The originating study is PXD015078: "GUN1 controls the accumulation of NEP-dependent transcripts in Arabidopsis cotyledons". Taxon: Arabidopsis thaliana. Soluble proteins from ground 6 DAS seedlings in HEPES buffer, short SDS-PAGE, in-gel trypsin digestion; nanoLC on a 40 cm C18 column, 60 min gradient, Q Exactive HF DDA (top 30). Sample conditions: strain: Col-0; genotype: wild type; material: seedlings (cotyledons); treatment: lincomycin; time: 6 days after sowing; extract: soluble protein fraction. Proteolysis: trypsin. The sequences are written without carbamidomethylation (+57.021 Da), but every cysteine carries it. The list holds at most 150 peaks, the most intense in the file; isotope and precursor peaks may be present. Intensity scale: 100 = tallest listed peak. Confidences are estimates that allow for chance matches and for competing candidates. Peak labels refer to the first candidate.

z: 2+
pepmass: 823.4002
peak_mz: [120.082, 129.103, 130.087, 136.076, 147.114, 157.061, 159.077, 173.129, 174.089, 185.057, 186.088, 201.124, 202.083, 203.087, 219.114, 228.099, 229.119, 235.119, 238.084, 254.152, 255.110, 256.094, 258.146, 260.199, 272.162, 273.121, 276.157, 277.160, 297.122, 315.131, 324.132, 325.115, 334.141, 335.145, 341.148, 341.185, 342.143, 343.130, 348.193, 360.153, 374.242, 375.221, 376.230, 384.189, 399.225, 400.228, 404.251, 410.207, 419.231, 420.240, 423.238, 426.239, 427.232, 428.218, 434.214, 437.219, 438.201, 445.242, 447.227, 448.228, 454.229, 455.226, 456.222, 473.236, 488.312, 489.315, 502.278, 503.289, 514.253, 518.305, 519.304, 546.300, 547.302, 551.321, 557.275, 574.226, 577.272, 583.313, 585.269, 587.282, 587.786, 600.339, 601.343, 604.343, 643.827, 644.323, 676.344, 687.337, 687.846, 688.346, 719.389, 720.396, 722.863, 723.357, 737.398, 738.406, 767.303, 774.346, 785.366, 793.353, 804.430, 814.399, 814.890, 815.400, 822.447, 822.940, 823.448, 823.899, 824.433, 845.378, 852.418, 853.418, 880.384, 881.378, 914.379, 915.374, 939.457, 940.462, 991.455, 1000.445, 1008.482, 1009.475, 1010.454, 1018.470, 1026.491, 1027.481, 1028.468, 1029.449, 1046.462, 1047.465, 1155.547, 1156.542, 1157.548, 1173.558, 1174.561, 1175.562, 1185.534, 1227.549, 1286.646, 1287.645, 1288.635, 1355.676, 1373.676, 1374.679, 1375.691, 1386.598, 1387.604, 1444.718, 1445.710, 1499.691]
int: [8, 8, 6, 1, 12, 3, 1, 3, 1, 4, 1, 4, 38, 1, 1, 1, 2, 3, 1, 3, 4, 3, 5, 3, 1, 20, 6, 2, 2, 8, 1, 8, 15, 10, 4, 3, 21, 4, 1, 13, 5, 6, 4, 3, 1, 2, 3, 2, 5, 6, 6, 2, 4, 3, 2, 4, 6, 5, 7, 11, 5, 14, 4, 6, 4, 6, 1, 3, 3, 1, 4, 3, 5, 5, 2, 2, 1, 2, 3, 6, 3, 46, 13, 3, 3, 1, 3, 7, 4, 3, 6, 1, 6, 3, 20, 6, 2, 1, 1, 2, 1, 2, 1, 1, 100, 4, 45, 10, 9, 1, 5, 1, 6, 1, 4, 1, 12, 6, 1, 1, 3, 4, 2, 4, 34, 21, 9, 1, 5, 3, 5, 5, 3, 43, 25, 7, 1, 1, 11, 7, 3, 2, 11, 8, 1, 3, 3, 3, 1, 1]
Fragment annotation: 120.082 imm. F | 129.103 y1-H2O | 130.087 y1-NH3 | 147.114 y1 | 159.077 internal AS | 173.129 internal SL-CO | 174.089 a2 | 185.057 b2-NH3 | 186.088 internal NA | 201.124 internal SL | 202.083 b2 | 203.087 b2 M+1 | 235.119 internal HP | 254.152 internal ASL-H2O | 255.110 b3-H2O | 256.094 b3-NH3 | 260.199 y2 | 272.162 internal ASL | 273.121 b3 | 341.148 internal PEN | 342.143 b4-H2O | 343.130 b4-NH3 | 348.193 internal SLF | 360.153 b4 | 374.242 y3 | 419.231 internal ASLF | 445.242 a5 | 454.229 internal PENI | 455.226 b5-H2O | 473.236 b5 | 503.289 y4 | 583.313 y5-NH3 | 587.282 y10²⁺ | 587.786 y10²⁺ M+1 | 600.339 y5 | 601.343 y5 M+1 | 643.827 y11²⁺ | 644.323 y11²⁺ M+1 | 687.337 y12²⁺ | 719.389 y6-H2O | 720.396 y6-H2O M+1 | 722.863 y13²⁺ | 737.398 y6 | 738.406 y6 M+1 | 814.399 precursor-H2O²⁺ | 814.890 precursor-NH3²⁺ | 852.418 y7 | 853.418 y7 M+1 | 939.457 y8 | 940.462 y8 M+1 | 1008.482 y9-H2O | 1009.475 y9-NH3 | 1018.470 a10 | 1026.491 y9 | 1046.462 b10 | 1047.465 b10 M+1 | 1155.547 y10-H2O | 1156.542 y10-H2O M+1 | 1157.548 y10-H2O M+2 | 1173.558 y10 | 1174.561 y10 M+1 | 1175.562 y10 M+2 | 1286.646 y11 | 1287.645 y11 M+1 | 1355.676 y12-H2O | 1373.676 y12 | 1374.679 y12 M+1 | 1375.691 y12 M+2 | 1386.598 b13 | 1387.604 b13 M+1 | 1444.718 y13 | 1445.710 y13 M+1 | 1499.691 b14
Candidate peptides:
  SNASLFSSDHPENIK, probability 99%
Chemical formula: C70H108N20O26
Mass error: +7.0 ppm
Explained intensity: 56%
Bond coverage: 13 of 14
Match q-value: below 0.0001